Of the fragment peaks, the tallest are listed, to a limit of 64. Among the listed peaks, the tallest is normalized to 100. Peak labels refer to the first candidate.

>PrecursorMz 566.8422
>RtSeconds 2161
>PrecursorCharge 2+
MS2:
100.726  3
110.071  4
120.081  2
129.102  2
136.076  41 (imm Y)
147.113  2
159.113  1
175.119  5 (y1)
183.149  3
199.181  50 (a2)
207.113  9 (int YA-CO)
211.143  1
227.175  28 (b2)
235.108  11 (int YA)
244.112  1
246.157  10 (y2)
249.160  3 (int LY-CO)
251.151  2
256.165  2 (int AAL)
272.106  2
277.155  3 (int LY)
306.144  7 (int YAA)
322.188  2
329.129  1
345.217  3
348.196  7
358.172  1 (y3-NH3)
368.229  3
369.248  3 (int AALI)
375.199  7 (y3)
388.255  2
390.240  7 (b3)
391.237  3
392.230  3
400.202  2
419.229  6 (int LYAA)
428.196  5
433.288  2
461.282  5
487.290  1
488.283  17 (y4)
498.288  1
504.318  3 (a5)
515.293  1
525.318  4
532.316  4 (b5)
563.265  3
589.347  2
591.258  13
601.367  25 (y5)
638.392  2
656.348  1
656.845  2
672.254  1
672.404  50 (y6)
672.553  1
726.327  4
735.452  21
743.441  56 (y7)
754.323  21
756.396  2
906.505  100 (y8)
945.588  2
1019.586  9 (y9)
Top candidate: LLYAALIEAR (prob. 99%)
Modified residues: none
Elemental formula: C53H89N13O14
Error: +4.1 ppm
Bond coverage: 9 of 9
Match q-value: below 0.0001
Species: Cellulophaga lytica
Order not shown by the fragments: none

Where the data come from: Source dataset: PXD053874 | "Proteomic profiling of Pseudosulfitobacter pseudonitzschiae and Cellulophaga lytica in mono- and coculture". The study covers Cellulophaga lytica and Pseudosulfitobacter pseudonitzschiae. The protease here was trypsin. The spectra come from Orbitrap Exploris 480, and fragmentation was by HCD.